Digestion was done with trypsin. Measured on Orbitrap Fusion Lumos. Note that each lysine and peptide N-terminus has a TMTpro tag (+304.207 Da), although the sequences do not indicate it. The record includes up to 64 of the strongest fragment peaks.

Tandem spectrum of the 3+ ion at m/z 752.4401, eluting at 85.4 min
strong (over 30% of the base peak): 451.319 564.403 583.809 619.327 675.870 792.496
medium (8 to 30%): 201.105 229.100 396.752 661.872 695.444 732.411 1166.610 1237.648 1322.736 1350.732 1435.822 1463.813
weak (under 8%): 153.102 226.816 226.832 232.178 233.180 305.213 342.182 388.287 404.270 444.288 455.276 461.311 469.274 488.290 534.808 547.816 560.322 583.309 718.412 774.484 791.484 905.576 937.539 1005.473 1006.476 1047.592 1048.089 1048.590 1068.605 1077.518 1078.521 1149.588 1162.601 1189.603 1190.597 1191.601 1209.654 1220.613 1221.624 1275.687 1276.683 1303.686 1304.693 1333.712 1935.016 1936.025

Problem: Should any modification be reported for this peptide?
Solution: No, none to report.

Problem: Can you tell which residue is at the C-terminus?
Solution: K (lysine).

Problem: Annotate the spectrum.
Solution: internal-PM-CO at 201.105, internal-PM at 229.100, whole tag at 305.213, internal-IPM at 342.182, y4²⁺ at 396.752, y1 at 451.319, b1 at 461.311, b5²⁺ at 469.274, y2 at 564.403, b8²⁺ at 583.809, b9²⁺ at 619.327, b10²⁺ at 675.870, y3 at 695.444, b11²⁺ at 732.411, y4-H2O at 774.484, y4 at 792.496, y5 at 905.576, b5 at 937.539, b8-NH3 at 1149.588, b8 at 1166.610, a9 at 1209.654, b9-NH3 at 1220.613, b9-NH3+i at 1221.624, b9 at 1237.648, a10 at 1322.736, b10-NH3 at 1333.712, b10 at 1350.732, a11 at 1435.822, b11 at 1463.813

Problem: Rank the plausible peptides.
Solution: RFSLEGGDALIPMLK
Chance of being right: 0.99
Alternative assignments: n/a